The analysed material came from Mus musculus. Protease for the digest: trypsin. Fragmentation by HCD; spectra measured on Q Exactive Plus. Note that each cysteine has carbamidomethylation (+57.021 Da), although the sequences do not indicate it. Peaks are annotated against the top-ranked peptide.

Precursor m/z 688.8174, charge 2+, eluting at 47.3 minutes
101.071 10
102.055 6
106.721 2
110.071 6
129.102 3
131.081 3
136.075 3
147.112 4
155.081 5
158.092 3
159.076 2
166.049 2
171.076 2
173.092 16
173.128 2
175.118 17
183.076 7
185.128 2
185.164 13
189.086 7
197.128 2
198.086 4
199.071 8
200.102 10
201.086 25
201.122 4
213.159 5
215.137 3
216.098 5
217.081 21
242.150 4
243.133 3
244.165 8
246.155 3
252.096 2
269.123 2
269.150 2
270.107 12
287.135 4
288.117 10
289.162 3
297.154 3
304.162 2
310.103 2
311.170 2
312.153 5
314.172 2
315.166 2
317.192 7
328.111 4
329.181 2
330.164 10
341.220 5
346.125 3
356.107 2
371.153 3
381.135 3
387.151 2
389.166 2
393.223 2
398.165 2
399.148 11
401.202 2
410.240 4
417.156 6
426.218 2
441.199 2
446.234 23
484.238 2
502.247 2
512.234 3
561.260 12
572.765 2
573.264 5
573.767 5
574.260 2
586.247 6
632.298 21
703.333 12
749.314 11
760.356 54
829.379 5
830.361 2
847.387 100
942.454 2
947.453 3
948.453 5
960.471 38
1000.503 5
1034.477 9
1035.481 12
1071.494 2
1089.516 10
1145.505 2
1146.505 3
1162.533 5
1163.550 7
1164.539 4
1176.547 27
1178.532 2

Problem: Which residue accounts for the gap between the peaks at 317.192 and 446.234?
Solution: With a residue mass of 129.043, glutamate (E) matches the gap of 129.042.

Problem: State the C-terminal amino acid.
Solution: Arginine (R).

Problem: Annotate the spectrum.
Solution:
imm E	102.055
y1-NH3	158.092
a2	173.092
int LS-CO	173.128
y1	175.118
b2-H2O	183.076
int Q[+0.9840]S-CO	189.086
int SGA-H2O	198.086
int Q[+0.9840]S-H2O	199.071
int GAA	200.102
b2	201.086
int LS	201.122
int EL-CO	215.137
int SGA	216.098
int Q[+0.9840]S	217.081
int EL	243.133
y2	246.155
b3-H2O	270.107
int SGAA	287.135
b3	288.117
int SEL-H2O	312.153
y3	317.192
int Q[+0.9840]SE-H2O	328.111
int LSGA	329.181
int SEL	330.164
int Q[+0.9840]SE	346.125
int AADE	387.151
a4	389.166
b4-H2O	399.148
b4	417.156
y4	446.234
b5-H2O	512.234
y5	561.260
y6	632.298
y7	703.333
y8	760.356
y9-H2O	829.379
y9-NH3	830.361
y9	847.387
y10-H2O	942.454
y10	960.471
y11-H2O	1071.494
y11	1089.516
y12	1176.547

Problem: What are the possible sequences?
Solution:
1. AQ[+0.9840]SELSGAADEAAR, probability 0.98

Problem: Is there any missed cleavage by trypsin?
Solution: The peptide contains none.

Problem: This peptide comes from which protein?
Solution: ATP synthase F(1) complex subunit delta, mitochondrial (Atp5f1d, Q9D3D9), residues 137 to 150.

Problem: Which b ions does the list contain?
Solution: b2, b3 and b4.